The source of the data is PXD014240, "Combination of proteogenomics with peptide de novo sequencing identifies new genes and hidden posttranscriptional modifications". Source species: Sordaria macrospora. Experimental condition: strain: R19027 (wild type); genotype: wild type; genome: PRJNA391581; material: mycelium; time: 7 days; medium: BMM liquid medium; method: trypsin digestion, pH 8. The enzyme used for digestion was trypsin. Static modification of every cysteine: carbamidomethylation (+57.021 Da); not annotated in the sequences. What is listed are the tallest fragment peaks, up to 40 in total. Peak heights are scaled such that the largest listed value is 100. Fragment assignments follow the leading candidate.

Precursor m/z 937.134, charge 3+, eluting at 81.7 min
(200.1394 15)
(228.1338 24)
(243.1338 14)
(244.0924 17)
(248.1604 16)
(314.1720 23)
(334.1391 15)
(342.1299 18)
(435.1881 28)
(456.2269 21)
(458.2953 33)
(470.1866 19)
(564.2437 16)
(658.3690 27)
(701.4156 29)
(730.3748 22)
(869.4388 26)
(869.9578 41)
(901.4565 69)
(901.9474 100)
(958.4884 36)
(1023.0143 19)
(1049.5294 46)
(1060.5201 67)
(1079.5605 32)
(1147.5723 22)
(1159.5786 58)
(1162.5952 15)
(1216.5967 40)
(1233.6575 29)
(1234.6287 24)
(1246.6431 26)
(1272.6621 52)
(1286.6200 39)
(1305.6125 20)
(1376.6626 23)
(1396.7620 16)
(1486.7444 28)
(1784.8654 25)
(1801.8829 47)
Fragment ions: 248.1604 y_2 +TK; 701.4156 y_6; 1049.5294 y_9 +SNM[+15.9949]; 1162.5952 y_10 +L; 1233.6575 y_11 +A; 1801.8829 y_16; 901.4565 y_16++; 435.1881 b_4; 1784.8654 y_16-NH3; 564.2437 b_5-H2O; 1216.5967 b_11-H2O; 314.1720 internal AIE; 334.1391 internal DFA; 342.1299 internal PED; 470.1866 internal PEDQ
Assignment: ATFDFAIEIPEDQVALSNM[+15.9949]PVKETK (90%)
Mods: oxidation on M19; Theoretical neutral mass: 2808.3892 Da; Intensity explained: 35%; Organism: Sordaria macrospora; Order not fixed by the main ion series: A1-D4, F5-I9, P10-V14, S17-M19, P20-E23, T24-K25